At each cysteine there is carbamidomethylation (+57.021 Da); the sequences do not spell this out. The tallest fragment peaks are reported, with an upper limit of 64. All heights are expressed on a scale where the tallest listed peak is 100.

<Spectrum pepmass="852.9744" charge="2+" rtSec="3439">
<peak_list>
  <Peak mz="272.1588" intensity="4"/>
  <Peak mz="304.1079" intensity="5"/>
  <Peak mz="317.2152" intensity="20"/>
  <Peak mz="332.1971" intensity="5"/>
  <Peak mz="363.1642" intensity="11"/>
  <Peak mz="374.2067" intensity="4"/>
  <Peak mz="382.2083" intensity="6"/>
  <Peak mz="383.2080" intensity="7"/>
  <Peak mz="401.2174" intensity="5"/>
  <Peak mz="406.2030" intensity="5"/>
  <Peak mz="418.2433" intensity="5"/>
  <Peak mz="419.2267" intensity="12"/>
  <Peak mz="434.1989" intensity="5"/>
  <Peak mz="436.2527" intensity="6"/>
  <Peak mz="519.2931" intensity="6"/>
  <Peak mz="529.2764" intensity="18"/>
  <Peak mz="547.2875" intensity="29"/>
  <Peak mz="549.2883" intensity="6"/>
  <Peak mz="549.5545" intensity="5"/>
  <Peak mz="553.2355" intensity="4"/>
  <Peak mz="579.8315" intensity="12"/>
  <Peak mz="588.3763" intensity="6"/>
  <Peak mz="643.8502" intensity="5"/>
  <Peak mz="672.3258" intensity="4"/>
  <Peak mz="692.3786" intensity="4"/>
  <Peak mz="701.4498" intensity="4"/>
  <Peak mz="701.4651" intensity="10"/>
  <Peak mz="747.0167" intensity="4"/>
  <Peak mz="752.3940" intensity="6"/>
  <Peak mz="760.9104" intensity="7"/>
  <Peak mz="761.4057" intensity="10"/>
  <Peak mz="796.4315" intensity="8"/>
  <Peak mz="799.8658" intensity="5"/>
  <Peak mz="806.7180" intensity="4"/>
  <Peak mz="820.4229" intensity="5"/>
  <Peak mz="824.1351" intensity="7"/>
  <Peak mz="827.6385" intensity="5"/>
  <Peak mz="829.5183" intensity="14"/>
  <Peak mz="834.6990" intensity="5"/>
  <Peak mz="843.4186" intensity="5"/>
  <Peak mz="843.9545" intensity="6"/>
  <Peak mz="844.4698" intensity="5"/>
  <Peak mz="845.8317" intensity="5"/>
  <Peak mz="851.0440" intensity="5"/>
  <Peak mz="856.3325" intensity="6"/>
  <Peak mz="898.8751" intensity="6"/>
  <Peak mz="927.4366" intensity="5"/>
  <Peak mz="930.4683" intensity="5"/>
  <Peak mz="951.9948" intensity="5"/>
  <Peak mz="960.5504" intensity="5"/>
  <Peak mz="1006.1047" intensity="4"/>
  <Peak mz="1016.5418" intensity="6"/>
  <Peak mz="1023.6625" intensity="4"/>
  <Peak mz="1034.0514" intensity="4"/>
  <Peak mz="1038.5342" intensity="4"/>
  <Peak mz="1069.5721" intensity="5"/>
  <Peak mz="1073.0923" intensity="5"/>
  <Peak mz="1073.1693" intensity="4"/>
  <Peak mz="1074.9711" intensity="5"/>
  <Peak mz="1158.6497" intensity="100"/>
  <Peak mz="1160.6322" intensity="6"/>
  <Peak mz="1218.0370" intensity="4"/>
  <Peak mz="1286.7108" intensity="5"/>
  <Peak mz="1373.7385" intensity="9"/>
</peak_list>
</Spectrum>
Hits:
1. IAFSQPTMQLTGILGK (99%)
Modified residues: none
Monoisotopic mass: 1703.9280 Da
Matched intensity: 61%
Cleavages seen: 10 of 15
Taxon: Candidatus Lokiarchaeum
Measured neutral mass: 1703.934 Da
Order not shown by the fragments: P6-T7, T11-I13, L14-K16
Matched peaks: 317.2152 = y3 | 588.3763 = y6 | 701.4498 = y7 | 829.5183 = y8 | 960.5504 = y9 | 1158.6497 = y11 | 579.8315 = y11^2 | 1286.7108 = y12 | 643.8502 = y12^2 | 1373.7385 = y13 | 760.9104 = y14^2 | 796.4315 = y15^2 | 332.1971 = b3 | 419.2267 = b4 | 547.2875 = b5 | 752.3940 = y14-NH3^2 | 401.2174 = b4-H2O | 529.2764 = b5-H2O | 519.2931 = a5 | 843.9545 = p-H2O^2 | 844.4698 = p-NH3^2 | 272.1588 = LTG internal | 363.1642 = FSQ internal | 434.1989 = AFSQ internal | 761.4057 = y14^2 13C

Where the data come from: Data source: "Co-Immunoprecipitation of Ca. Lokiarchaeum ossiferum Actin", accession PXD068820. Organism of origin: Candidatus Lokiarchaeum ossiferum. The study asks which proteins interact with the archaeal actin homologue (Lokiactin) in the Asgard archaeon Candidatus Lokiarchaeum ossiferum, as part of work on actin-dependent protrusion dynamics and crawling motility. Formaldehyde-crosslinked enrichment cultures were lysed, and Lokiactin complexes were immunoprecipitated with an anti-Lokiactin antibody, with IgG beads as the negative control, in replicate pull-downs. The sample: material: formaldehyde-crosslinked cell lysate; treatment: anti-Lokiactin antibody pull-down; extract: immunoprecipitation, on-bead digest. Protease used: trypsin. What were the spectra measured on? timsTOF HT.